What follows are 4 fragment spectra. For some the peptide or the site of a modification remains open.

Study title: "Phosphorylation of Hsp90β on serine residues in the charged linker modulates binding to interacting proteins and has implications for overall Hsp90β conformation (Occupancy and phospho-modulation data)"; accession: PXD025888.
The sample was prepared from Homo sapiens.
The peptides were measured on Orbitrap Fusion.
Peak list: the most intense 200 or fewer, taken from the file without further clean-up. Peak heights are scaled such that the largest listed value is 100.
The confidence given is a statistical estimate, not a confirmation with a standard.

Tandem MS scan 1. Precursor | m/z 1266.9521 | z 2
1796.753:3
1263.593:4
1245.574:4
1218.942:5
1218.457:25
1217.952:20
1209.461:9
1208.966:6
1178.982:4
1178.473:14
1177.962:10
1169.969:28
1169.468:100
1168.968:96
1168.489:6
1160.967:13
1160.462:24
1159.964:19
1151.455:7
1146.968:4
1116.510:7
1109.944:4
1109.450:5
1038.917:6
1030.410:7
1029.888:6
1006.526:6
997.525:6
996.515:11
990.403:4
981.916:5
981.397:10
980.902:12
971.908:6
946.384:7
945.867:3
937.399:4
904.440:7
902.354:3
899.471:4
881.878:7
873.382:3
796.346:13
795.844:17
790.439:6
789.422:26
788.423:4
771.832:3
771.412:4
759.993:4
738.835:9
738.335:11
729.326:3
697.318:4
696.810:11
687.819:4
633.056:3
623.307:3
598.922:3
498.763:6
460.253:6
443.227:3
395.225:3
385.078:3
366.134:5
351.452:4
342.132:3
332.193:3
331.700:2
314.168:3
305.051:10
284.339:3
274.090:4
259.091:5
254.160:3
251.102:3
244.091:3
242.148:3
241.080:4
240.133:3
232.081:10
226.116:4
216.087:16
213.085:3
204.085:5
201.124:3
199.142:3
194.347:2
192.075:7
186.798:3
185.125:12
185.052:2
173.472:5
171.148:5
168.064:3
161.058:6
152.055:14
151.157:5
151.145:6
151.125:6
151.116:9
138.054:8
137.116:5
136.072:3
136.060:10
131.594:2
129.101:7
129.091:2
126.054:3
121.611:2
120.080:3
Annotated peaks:
120.080,immonium F
185.125,y1
332.193,y2
443.227,y3-NH3
460.253,y3
687.819,y10-H3PO4++
738.335,y11-H3PO4++
738.835,y11-H3PO4++ isotope
789.422,y5
790.439,y5 isotope
795.844,y12-H3PO4++
796.346,y12-H3PO4++ isotope
881.878,y14-H3PO4++
902.354,y13++
904.440,y6
946.384,y15-H3PO4++
1029.888,y16-H3PO4++
1116.510,y8-H3PO4
1217.952,precursor-H3PO4++
1218.457,precursor-H3PO4++ isotope
1218.942,precursor-H3PO4++ 2nd isotope
1245.574,y9-H3PO4
Proposed peptide: FNDS[Phospho]EGDDTEET[Phospho]EDYR[Label:13C(6)15N(4)]QFR[Label:13C(6)15N(4)]
Assignment confidence: 0.65
Lower-ranked matches: FNDS[Phospho]EGDDT[Phospho]EETEDYR[Label:13C(6)15N(4)]QFR[Label:13C(6)15N(4)] [0.30]
Organism: Homo sapiens

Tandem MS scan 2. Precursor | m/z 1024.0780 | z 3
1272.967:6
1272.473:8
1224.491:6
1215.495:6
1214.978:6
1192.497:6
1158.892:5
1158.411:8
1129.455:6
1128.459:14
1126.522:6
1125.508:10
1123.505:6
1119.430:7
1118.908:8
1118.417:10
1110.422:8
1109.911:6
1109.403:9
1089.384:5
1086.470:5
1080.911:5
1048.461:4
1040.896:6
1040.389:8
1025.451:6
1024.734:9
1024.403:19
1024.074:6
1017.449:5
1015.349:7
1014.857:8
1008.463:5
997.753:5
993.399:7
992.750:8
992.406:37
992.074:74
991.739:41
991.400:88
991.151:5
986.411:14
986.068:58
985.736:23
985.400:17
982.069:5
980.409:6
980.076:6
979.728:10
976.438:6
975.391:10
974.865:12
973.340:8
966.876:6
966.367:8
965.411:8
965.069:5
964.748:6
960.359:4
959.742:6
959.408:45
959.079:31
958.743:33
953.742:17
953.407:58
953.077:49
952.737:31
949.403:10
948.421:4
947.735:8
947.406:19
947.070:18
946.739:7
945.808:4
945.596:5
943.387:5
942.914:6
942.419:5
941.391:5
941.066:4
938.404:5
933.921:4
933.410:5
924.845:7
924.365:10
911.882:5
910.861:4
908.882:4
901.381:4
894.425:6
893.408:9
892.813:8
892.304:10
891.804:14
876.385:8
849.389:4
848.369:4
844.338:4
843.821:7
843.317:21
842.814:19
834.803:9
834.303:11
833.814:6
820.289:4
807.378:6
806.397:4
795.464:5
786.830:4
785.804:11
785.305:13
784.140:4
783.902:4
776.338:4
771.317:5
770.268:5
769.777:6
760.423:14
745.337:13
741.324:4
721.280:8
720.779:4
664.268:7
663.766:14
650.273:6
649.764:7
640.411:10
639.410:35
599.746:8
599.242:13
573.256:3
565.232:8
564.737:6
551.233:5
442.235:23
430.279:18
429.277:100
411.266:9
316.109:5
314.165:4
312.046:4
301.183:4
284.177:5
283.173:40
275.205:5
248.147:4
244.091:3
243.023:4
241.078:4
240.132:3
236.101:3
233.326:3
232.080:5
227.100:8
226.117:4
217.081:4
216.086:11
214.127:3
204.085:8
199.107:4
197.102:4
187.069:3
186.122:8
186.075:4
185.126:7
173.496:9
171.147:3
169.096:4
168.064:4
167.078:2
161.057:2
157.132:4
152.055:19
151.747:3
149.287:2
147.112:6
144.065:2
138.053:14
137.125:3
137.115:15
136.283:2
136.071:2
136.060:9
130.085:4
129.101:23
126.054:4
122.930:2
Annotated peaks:
129.101,y1-H2O
130.085,y1-NH3
136.071,immonium Y
147.112,y1
186.122,int. GK
197.102,b2-NH3
214.127,b2
217.081,int. SE
244.091,int. EN
275.205,y2
283.173,int. PGK
284.177,int. PGK isotope
411.266,y4-H2O
429.277,y4
430.279,y4 isotope
442.235,b4
564.737,b10++
565.232,b10++ isotope
599.242,b11-H3PO4++
599.746,b11-H3PO4++ isotope
639.410,y6
640.411,y6 isotope
663.766,b12-H3PO4++
664.268,b12-H3PO4++ isotope
720.779,b13-H3PO4++
745.337,b7
769.777,b13++
770.268,b13++ isotope
785.305,b14-H3PO4++
785.804,b14-H3PO4++ isotope
795.464,y8-H3PO4
806.397,y7
834.303,b14++
834.803,b14++ isotope
842.814,b15-H3PO4++
843.317,b15-H3PO4++ isotope
843.821,b15-H3PO4++ 2nd isotope
876.385,b8
891.804,b15++
892.304,b15++ isotope
892.813,b15++ 2nd isotope
924.365,b16-H3PO4++
973.340,b16++
974.865,b17-H3PO4++
991.400,b9
992.406,b9 isotope
993.399,b9 2nd isotope
1014.857,b17-H2O++
1015.349,b17-H2O++ isotope
1024.074,precursor+++
1024.403,precursor+++ isotope
1024.734,precursor+++ 2nd isotope
1040.389,y17++
1040.896,y17++ isotope
1089.384,b18++
1125.508,y10
1126.522,y10 isotope
1128.459,b10
1129.455,b10 isotope
1272.473,b22-H3PO4++
1272.967,b22-H3PO4++ isotope
Proposed peptide: GRLDSSEMDHS[Phospho]ENEDYTMSS[Phospho]PLPGKK
Assignment confidence: 0.85
Lower-ranked matches: GRLDSSEMDHS[Phospho]ENEDYTMS[Phospho]SPLPGKK [0.15]
Elemental formula: C119H190N34O53P2S2
Monoisotopic mass: 3069.2134 Da
Organism: Homo sapiens

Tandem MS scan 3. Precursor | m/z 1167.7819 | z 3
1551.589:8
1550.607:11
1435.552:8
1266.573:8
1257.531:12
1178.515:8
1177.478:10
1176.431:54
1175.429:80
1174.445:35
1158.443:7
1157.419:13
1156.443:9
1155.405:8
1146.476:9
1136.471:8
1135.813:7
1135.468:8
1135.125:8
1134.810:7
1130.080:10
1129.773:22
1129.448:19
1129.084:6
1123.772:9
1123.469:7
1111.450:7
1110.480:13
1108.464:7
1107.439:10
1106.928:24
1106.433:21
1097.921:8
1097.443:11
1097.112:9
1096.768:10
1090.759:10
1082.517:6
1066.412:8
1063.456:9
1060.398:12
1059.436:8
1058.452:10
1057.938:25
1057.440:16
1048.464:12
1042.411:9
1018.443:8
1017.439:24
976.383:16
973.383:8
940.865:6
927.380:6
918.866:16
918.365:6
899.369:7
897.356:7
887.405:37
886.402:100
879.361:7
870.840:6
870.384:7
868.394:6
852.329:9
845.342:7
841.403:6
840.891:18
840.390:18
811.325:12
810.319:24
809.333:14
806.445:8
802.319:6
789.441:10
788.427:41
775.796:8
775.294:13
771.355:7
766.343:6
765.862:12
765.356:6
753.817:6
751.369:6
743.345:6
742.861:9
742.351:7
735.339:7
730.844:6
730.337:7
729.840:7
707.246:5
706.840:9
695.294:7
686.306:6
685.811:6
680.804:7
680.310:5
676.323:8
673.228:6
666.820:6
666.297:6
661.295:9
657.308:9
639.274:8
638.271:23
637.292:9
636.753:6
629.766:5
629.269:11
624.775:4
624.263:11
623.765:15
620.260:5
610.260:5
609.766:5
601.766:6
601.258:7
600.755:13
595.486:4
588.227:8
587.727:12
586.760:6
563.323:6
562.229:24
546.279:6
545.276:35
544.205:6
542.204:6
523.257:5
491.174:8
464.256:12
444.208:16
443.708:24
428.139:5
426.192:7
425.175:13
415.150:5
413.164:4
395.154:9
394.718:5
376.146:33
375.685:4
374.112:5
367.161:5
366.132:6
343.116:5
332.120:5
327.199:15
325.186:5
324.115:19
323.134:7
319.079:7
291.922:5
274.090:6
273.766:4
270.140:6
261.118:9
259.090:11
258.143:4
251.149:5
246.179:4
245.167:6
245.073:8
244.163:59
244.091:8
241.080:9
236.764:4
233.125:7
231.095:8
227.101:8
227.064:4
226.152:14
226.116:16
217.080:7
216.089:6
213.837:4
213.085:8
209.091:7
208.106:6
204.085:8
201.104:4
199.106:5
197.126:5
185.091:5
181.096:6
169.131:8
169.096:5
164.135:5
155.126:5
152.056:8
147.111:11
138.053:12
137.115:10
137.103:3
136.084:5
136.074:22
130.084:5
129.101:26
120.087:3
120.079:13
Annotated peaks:
120.079,immonium F
129.101,y1-H2O
130.084,y1-NH3
136.074,immonium Y
147.111,y1
204.085,y3-H2O++
208.106,b2-H2O
209.091,b2-NH3
213.085,y3++
217.080,int. DT
226.116,b2
226.152,y2-H2O
231.095,int. TE
233.125,int. PY-CO
241.080,int. EE-H2O
244.163,y2
245.167,y2 isotope
259.090,int. EE
261.118,int. PY
319.079,int. HT[Phospho]
323.134,b3-H2O
324.115,b3-NH3
325.186,int. PQV
327.199,y3-H3PO4
376.146,int. YDP
394.718,y7-H3PO4++
395.154,b4-NH3
425.175,y3
443.708,y7++
444.208,y7++ isotope
464.256,y4-H3PO4
491.174,int. DPYD
523.257,b5-NH3
544.205,y4-H2O
562.229,y4
563.323,y5-H3PO4
587.727,b11-H2O++
588.227,b11-H2O++ isotope
629.269,y10-H2O++
629.766,y10-H2O++ isotope
636.753,b12-NH3++
637.292,b6-H2O
638.271,y10++
661.295,y5
695.294,b7-NH3
771.355,y6-H2O
775.294,b14-H2O++
775.796,b14-H2O++ isotope
788.427,y7-H3PO4
789.441,y7-H3PO4 isotope
802.319,y13-NH3++
809.333,b8-H2O
810.319,b8-NH3
811.325,b8-NH3 isotope
845.342,y14-H3PO4++
868.394,y7-H2O
886.402,y7
887.405,y7 isotope
897.356,b9-NH3
918.866,y15-H3PO4++
976.383,y16-H3PO4++
1017.439,y8
1018.443,y8 isotope
1057.938,y17-H3PO4++
1058.452,y17-H3PO4++ isotope
1059.436,b10-H2O
1060.398,b10-NH3
1097.921,y17-H2O++
1106.433,y18-H3PO4++
1106.928,y18-H3PO4++ isotope
1107.439,y18-H3PO4++ 2nd isotope
1129.448,y9-NH3
1135.125,precursor-H3PO4+++
1135.468,precursor-H3PO4+++ isotope
1135.813,precursor-H3PO4+++ 2nd isotope
1146.476,y9
1155.405,y18++
1174.445,b11-H2O
1175.429,b11-NH3
1176.431,b11-NH3 isotope
1257.531,y10-H2O
1435.552,b13-NH3
1550.607,b14-NH3
1551.589,b14-NH3 isotope
Proposed peptide: QPDAKDGDSYDPYDFS[Phospho]DTEEEMPQVHT[Phospho]PK
Assignment confidence: 0.75
Lower-ranked matches: QPDAKDGDSYDPYDFSDT[Phospho]EEEMPQVHT[Phospho]PK [0.20]
Organism: Homo sapiens

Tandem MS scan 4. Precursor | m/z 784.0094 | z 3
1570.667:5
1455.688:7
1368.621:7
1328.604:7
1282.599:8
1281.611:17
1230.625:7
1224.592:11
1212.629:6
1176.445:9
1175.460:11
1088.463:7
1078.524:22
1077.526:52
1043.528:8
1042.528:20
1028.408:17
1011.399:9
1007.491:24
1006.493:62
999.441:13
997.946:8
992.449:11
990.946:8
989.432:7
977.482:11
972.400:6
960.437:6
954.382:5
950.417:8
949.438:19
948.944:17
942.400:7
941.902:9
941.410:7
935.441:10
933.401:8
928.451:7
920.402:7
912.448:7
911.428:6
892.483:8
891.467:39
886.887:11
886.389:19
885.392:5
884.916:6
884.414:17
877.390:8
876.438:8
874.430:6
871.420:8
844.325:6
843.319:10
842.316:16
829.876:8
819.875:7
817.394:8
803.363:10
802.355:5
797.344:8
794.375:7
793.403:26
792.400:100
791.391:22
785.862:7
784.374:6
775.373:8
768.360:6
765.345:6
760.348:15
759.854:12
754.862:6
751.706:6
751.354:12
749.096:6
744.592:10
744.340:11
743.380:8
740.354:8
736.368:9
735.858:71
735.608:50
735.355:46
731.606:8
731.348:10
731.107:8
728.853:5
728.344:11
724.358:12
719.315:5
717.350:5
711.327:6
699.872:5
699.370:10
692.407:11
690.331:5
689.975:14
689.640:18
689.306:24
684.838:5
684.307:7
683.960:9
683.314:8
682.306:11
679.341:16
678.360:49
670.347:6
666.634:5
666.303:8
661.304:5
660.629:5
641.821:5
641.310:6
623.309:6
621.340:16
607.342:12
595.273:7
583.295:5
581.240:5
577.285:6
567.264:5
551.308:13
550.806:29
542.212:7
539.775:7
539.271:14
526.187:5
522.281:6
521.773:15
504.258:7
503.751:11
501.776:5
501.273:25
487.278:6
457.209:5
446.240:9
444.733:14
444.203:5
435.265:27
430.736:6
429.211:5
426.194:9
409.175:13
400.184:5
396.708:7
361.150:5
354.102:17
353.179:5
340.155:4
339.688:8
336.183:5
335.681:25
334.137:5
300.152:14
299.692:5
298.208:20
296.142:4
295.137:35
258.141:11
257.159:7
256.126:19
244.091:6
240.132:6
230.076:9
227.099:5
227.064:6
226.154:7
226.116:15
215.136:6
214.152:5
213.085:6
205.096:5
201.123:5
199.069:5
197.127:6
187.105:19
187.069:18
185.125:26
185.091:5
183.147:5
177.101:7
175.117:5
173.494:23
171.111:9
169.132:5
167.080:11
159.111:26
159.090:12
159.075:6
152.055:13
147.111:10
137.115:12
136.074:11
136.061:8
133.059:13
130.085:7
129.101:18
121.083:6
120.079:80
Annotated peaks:
120.079,immonium F
121.083,immonium F isotope
159.075,int. AD-CO
159.090,immonium W
159.111,a2
177.101,int. GF-CO
185.125,y1
187.069,int. AD
187.105,b2
205.096,int. GF
226.116,int. PQ
256.126,b3-H3PO4
298.208,y2
334.137,int. FAD
339.688,y5++
340.155,int. PQN
353.179,b4-H3PO4
354.102,b3
396.708,y6++
435.265,y3
446.240,y7++
457.209,int. VNGW
503.751,y8++
504.258,y8++ isotope
539.271,y9++
539.775,y9++ isotope
542.212,int. PQNSD
595.273,b6-H3PO4
621.340,y4
641.310,y11++
641.821,y11++ isotope
666.303,y18+++
666.634,y18+++ isotope
678.360,y5
682.306,b7-H3PO4
683.314,b7-H3PO4 isotope
684.307,b7-H3PO4 2nd isotope
684.838,y12++
728.344,y13++
728.853,y13++ isotope
751.354,precursor-H3PO4+++
775.373,y6-NH3
785.862,y14++
792.400,y6
793.403,y6 isotope
797.344,b8-H3PO4
874.430,y7-NH3
877.390,y16-H2O++
886.389,y16++
886.887,y16++ isotope
891.467,y7
892.483,y7 isotope
941.410,y17-H2O++
941.902,y17-NH3++
942.400,y17-NH3++ isotope
950.417,y17++
1006.493,y8
1007.491,y8 isotope
1028.408,b11-H3PO4
1077.526,y9
1078.524,y9 isotope
1175.460,b12-H3PO4
1176.445,b12-H3PO4 isotope
1224.592,y10
1281.611,y11
1282.599,y11 isotope
1368.621,y12
1455.688,y13
Proposed peptide: SVS[Phospho]PQNSDSSGFADVNGWHLR[Label:13C(6)15N(4)]
Assignment confidence: 0.95
Elemental formula: C90[13C]6H143N26[15N]4O37P
Monoisotopic mass: 2349.0051 Da
Organism: Homo sapiens